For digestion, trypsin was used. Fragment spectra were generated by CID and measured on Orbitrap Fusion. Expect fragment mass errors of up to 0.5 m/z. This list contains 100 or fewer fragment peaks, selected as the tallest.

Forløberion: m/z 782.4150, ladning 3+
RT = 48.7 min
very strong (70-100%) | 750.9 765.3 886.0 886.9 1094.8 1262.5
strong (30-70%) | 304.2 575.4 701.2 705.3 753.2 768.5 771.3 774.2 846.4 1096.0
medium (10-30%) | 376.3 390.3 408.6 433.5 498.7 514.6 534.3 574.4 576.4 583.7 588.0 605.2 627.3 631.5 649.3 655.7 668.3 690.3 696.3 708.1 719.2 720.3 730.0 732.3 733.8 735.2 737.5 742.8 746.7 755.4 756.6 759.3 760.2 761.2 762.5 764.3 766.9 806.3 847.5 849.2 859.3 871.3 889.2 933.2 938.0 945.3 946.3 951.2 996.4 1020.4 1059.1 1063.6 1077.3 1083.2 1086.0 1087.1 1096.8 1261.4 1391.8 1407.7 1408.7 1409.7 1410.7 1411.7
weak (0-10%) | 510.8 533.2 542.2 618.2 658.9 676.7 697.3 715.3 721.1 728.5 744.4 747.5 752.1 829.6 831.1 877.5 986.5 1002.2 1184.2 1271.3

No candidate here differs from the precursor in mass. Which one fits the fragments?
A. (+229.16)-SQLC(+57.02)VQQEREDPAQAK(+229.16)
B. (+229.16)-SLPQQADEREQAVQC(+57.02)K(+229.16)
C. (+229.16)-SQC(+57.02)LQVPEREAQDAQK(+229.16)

(+229.16)-SQC(+57.02)LQVPEREAQDAQK(+229.16), candidate C.

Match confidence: confident, 99%
Explained peaks: 886.0: b13^2+; 750.9: y11^2+; 575.4: y3; 701.2: y10^2+; 846.4: b5; 576.4: y3 M+1; 588.0: y8^2+; 376.3: y1; 690.3: y4; 847.5: b5 M+1; 951.2: y14^2+; 605.2: b3